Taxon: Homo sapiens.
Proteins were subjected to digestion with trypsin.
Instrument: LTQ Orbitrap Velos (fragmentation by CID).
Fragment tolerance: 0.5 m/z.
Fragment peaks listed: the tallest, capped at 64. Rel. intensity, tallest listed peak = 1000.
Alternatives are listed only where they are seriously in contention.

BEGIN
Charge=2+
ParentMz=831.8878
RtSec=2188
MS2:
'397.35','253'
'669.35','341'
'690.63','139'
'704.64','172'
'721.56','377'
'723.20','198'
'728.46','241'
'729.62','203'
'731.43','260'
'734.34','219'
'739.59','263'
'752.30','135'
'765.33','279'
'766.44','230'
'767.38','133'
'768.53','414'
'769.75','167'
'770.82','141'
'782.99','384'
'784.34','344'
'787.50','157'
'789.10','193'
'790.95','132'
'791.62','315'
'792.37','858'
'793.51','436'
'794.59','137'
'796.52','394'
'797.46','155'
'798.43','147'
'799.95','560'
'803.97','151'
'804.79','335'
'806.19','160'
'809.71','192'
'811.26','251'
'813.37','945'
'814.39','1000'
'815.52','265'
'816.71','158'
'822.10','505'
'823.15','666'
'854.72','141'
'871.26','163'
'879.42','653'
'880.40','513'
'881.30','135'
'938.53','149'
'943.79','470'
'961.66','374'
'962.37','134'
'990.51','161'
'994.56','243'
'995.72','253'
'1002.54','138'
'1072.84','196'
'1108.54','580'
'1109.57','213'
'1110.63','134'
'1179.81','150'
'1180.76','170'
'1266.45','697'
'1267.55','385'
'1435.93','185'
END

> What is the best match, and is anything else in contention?
PSLVSANDSPSGM[Oxidation]QTR (90%) or PSLVSANDSP[Oxidation]SGMQTR (10%)
These differ only in where the modification sits.

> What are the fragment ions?
397.35 is b4; 669.35 is b7; 784.34 is b8; 792.37 is y7; 793.51 is y7 M+1; 823.15 is precursor-H2O++; 879.42 is y8; 994.56 is y9; 1108.54 is y10; 1109.57 is y10 M+1; 1266.45 is y12; 1267.55 is y12 M+1

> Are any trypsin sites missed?
No.

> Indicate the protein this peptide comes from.
Telomere-associated protein RIF1 (RIF1, Q5UIP0), residues 2153 to 2168.

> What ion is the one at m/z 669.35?
The identity of the m/z 669.35 peak is b7: the first 7 residues (PSLVSAN), charge 1+.